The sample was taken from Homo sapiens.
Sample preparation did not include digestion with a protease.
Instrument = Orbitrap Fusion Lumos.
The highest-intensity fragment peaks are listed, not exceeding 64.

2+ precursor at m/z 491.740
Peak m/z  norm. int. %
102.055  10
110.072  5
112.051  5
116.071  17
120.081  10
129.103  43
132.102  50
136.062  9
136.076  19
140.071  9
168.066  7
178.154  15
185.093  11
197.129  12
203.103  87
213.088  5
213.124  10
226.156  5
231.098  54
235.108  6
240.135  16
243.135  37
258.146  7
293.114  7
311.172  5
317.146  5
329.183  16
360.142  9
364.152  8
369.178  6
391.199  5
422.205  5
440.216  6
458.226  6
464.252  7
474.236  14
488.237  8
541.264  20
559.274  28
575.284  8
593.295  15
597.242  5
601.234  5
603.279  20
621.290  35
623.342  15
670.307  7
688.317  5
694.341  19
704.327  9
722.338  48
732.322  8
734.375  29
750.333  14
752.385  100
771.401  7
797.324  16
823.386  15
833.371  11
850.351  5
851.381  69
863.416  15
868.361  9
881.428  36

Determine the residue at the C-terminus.
Leucine or isoleucine, written L/I.

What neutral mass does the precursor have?
981.465 Da, calculated as (m/z − 1.00728) × 2.

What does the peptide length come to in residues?
8 residues long.

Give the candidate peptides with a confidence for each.
TEEKAYEI (very strong, 99%)

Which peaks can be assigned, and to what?
102.055 [immonium E], 132.102 [y1], 136.076 [immonium Y], 203.103 [a2], 213.088 [b2-H2O], 231.098 [b2], 235.108 [int AY], 240.135 [int EK-H2O], 243.135 [y2-H2O], 258.146 [int EK], 293.114 [int YE], 311.172 [int EKA-H2O], 329.183 [int EKA], 360.142 [b3], 364.152 [int AYE], 458.226 [int EEKA], 488.237 [b4], 541.264 [b5-H2O], 559.274 [b5], 623.342 [y5], 694.341 [a6], 704.327 [b6-H2O], 722.338 [b6], 734.375 [y6-H2O], 752.385 [y6], 823.386 [a7], 833.371 [b7-H2O], 851.381 [b7], 863.416 [y7-H2O], 881.428 [y7]